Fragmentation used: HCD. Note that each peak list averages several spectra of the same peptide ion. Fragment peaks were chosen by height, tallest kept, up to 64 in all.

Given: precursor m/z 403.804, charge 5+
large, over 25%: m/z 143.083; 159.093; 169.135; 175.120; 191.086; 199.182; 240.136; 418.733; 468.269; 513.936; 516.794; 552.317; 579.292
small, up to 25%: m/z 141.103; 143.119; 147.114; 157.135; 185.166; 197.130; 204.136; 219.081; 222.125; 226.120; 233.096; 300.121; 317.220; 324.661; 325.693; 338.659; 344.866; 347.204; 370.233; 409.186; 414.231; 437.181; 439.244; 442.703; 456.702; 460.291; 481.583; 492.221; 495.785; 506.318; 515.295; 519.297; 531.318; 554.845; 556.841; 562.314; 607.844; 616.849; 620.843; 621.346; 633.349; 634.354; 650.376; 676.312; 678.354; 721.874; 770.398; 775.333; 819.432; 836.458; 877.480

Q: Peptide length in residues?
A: 17 residues.

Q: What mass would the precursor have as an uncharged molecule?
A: 2013.984 Da. Working: subtract the proton mass 1.00728 from the m/z, then multiply by 5.

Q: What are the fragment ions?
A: 175.120 y1+; 650.376 y5+; 325.693 y5++; 836.458 y6+; 418.733 y6++; 468.269 y7++; 516.794 y8++; 344.866 y8+++; 552.317 y9++; 620.843 y10++; 414.231 y10+++; 678.354 y11++; 721.874 y12++; 481.583 y12+++; 770.398 y13++; 513.936 y13+++; 219.081 b2+; 775.333 b7+; 456.702 b8++; 492.221 b9++; 562.314 y4-NH3+; 633.349 y5-NH3+; 819.432 y6-NH3+; 191.086 a2+; 169.135 int. PV-CO; 197.130 int. PV; 300.121 int. PSD; 437.181 int. PSDH; 159.093 imm. W; 621.346 y10++ M+1

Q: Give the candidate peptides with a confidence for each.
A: SMEKPSDHAPVWATFRR
Probability correct: 99%
Next best: none

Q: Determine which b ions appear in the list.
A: b2, b7, b8 and b9.